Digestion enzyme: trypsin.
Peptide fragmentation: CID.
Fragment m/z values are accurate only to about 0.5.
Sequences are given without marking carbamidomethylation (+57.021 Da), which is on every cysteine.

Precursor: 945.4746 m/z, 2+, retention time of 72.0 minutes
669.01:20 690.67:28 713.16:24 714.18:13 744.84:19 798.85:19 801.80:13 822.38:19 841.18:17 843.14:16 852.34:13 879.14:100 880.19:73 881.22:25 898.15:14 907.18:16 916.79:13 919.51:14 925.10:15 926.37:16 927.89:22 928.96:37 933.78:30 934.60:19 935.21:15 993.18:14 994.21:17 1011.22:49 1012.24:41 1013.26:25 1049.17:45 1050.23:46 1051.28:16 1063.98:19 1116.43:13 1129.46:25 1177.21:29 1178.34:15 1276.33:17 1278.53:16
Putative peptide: GEWQIVQGLPIDEYSR (confidence 0.99)
Modified residues: none; Calculated mass: 1888.9319 Da; Error: +1.4 ppm; Backbone bonds with an ion: 8 of 15; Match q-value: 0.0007; Order taken from the database: W3-I5, P10-I11, D12-R16
Assigned peaks: 879.14 is y7, 1011.22 is b9, 1049.17 is y9, 1177.21 is y10, 713.16 is b6, 669.01 is y5, 994.21 is b9-17, 841.18 is b7, 1276.33 is y11, 1178.34 is y10 iso1, 898.15 is b8, 993.18 is b9-18, 852.34 is y14(2+), 714.18 is b6 iso1, 916.79 is y15(2+)